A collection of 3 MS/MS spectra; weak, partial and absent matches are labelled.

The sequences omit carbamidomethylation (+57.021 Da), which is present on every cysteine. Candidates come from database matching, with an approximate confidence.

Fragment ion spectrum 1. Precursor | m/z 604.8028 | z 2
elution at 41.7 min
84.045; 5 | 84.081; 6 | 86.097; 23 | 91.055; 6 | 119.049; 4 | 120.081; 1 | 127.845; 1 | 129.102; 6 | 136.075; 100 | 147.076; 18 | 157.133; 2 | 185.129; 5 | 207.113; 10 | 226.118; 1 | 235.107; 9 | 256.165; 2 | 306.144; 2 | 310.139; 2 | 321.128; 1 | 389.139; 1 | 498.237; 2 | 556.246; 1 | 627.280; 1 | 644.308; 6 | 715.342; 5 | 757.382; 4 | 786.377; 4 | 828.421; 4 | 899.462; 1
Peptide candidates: {"LAAQEMLAAYAG": 0.99}
Formula: C53H85N13O17S | Mass error: +0.3 ppm | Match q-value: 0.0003 | Observed mass: 1207.591 Da
Peak labels: 84.045 [immonium E-H2O], 86.097 [immonium L/I], 136.075 [immonium Y], 147.076 [y2], 157.133 [a2], 185.129 [b2], 207.113 [internal AY-CO], 235.107 [internal AY], 256.165 [b3], 306.144 [internal AAY], 310.139 [y3], 627.280 [b6-NH3], 644.308 [b6], 757.382 [b7], 828.421 [b8], 899.462 [b9]

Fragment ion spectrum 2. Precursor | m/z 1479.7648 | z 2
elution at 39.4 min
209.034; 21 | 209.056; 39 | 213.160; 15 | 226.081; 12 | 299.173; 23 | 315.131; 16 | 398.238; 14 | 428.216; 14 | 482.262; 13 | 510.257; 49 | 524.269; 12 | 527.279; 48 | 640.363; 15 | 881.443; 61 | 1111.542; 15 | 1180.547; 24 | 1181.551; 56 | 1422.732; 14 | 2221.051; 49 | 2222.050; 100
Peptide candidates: {"VLENALVPPMGESTVKLPSDAGSNITYR": 0.60}
Observed mass: 2957.515 Da
Peak labels: 213.160 [b2], 315.131 [internal ENA], 398.238 [internal NALV], 510.257 [b5-NH3], 527.279 [b5], 640.363 [b6], 881.443 [y8], 1180.547 [y11]

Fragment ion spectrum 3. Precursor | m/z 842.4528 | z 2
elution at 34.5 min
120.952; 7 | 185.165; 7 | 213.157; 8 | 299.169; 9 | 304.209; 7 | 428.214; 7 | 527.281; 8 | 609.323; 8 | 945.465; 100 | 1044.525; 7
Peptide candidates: {"VLENALVPPMGESTVK": 0.90}
Formula: C74H126N18O24S | Mass error: -0.2 ppm | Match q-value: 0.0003 | Observed mass: 1682.891 Da
Peak labels: 185.165 [a2], 213.157 [b2], 299.169 [internal NAL], 428.214 [internal LENA], 527.281 [b5], 945.465 [y9], 1044.525 [y10]

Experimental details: Peptides were produced with trypsin as the protease. The experiment used Q Exactive HF as its mass spectrometer.